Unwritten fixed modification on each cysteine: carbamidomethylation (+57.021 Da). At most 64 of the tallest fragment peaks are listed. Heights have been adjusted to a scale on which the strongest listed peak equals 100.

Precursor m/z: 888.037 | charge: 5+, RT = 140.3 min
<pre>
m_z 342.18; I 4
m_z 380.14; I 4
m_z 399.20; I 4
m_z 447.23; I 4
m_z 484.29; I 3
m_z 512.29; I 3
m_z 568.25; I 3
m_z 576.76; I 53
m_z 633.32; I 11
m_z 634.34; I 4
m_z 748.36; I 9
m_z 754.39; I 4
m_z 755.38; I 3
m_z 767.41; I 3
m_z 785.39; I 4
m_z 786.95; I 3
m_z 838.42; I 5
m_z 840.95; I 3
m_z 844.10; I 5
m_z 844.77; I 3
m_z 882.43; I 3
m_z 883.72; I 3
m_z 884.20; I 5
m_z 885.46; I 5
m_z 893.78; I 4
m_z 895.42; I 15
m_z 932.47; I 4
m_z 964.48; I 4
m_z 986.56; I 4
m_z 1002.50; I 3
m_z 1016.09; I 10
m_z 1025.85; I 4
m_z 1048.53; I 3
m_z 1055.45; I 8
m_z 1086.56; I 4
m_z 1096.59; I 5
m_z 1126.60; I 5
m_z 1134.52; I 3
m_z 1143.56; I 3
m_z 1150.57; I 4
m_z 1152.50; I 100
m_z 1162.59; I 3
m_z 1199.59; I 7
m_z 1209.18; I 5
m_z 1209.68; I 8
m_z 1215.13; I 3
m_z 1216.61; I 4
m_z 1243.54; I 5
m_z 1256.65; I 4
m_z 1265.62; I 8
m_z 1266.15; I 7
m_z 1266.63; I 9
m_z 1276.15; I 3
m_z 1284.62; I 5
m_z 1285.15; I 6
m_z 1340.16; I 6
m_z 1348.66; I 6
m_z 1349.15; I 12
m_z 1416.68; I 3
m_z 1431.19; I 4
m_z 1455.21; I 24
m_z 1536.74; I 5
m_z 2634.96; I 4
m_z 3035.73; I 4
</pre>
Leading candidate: NVQGIIEILKGMQELGVHPDQETYTDYVIPCFDSVNSAR (confidence 0.90)
Modified residues: only the fixed ones
Molecular formula: C194H303N51O64S2
Theoretical neutral mass: 4435.1464 Da
Bond coverage: 13 of 38
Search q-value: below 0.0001
Protein's organism: Homo sapiens
Order not shown by the fragments: N1-Q3, I6-Q21, Y24-D26, V28-I29, D33-V35, N36-R39
Labelled peaks: 342.18 is b3 | 380.14 is internal-YTD | 399.20 is b4 | 447.23 is y4 | 484.29 is a5 | 512.29 is b5 | 576.76 is y10²⁺ | 748.36 is y7 | 767.41 is b21³⁺ | 844.10 is b23³⁺ | 895.42 is y8 | 1055.45 is y9 | 1152.50 is y10 | 1215.13 is b22²⁺ | 1256.65 is b23-H2O²⁺ | 1455.21 is b26²⁺ | 1536.74 is b27²⁺

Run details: Species in the dataset: Homo sapiens and Mus musculus. Proteins were digested with trypsin. Recorded on Q Exactive.